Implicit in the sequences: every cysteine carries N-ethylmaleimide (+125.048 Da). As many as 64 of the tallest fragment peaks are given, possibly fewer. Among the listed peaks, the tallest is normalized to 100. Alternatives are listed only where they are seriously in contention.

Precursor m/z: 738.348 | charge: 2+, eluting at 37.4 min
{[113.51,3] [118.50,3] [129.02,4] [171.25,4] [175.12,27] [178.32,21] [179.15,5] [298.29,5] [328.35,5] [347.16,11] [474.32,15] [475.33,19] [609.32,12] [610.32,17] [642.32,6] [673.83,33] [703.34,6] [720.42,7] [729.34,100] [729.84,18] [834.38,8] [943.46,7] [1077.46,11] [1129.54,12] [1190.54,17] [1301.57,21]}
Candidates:
#1 ERLGGEMGLGEGDR - confident
Mods: none | Matched intensity: 69% | Precursor neutral mass: 1474.681 Da
Fragment annotation: 729.34 -> p-H2O²⁺ | 673.83 -> y13²⁺ | 175.12 -> y1 | 1301.57 -> b13 | 729.84 -> p-NH3²⁺ | 1190.54 -> y12 | 1129.54 -> b11 | 347.16 -> y3 | 1077.46 -> y11 | 834.38 -> y8 | 943.46 -> b9 | 642.32 -> b6 | 703.34 -> y7

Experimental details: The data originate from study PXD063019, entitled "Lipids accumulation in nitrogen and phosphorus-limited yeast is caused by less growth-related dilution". Species listed for the study: Yarrowia lipolytica and Rhodotorula toruloides. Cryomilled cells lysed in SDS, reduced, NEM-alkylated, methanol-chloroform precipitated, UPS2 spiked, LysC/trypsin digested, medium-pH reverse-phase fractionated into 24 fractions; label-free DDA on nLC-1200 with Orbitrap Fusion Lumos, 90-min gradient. Sample conditions: strain: IFO0880; material: cells; method: label-free data-dependent acquisition, Orbitrap Fusion Lumos. Digestion protease: trypsin. Note that fragmentation was by HCD.